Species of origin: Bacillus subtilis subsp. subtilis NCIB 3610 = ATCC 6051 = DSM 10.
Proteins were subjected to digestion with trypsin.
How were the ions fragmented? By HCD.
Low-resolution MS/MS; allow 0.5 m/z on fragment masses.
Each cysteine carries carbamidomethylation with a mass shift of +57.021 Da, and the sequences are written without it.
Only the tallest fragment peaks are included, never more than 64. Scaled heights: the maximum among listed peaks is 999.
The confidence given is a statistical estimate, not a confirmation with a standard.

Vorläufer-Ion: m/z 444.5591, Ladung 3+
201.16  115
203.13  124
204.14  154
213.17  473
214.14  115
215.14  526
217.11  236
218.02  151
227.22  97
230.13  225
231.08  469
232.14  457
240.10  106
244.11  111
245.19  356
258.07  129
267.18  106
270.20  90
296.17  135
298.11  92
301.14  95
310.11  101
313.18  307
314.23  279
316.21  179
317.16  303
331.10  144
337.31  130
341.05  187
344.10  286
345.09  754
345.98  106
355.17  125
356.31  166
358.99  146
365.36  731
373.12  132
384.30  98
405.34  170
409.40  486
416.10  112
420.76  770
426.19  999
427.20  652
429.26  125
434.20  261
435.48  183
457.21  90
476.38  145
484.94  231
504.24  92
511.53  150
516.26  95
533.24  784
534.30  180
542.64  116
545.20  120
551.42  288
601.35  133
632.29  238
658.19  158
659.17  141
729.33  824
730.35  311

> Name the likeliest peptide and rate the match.
ETDEQPVVMRK [99%]

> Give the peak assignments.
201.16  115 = ?
203.13  124 = ?
204.14  154 = ?
213.17  473 = ?
214.14  115 = ?
215.14  526 = ?
217.11  236 = ?
218.02  151 = ?
227.22  97 = ?
230.13  225 = ?
231.08  469 = b2
232.14  457 = ?
240.10  106 = ?
244.11  111 = ?
245.19  356 = ?
258.07  129 = ?
267.18  106 = ?
270.20  90 = ?
296.17  135 = ?
298.11  92 = ?
301.14  95 = ?
310.11  101 = ?
313.18  307 = ?
314.23  279 = ?
316.21  179 = ?
317.16  303 = y5 2+
331.10  144 = ?
337.31  130 = ?
341.05  187 = ?
344.10  286 = ?
345.09  754 = ?
345.98  106 = ?
355.17  125 = ?
356.31  166 = ?
358.99  146 = ?
365.36  731 = y6 2+
373.12  132 = ?
384.30  98 = ?
405.34  170 = ?
409.40  486 = ?
416.10  112 = ?
420.76  770 = ?
426.19  999 = ?
427.20  652 = ?
429.26  125 = y7 2+
434.20  261 = y3
435.48  183 = ?
457.21  90 = ?
476.38  145 = ?
484.94  231 = ?
504.24  92 = ?
511.53  150 = ?
516.26  95 = y4-NH3
533.24  784 = y4
534.30  180 = y4 isotope
542.64  116 = ?
545.20  120 = ?
551.42  288 = y9 2+
601.35  133 = ?
632.29  238 = y5
658.19  158 = ?
659.17  141 = ?
729.33  824 = y6
730.35  311 = y6 isotope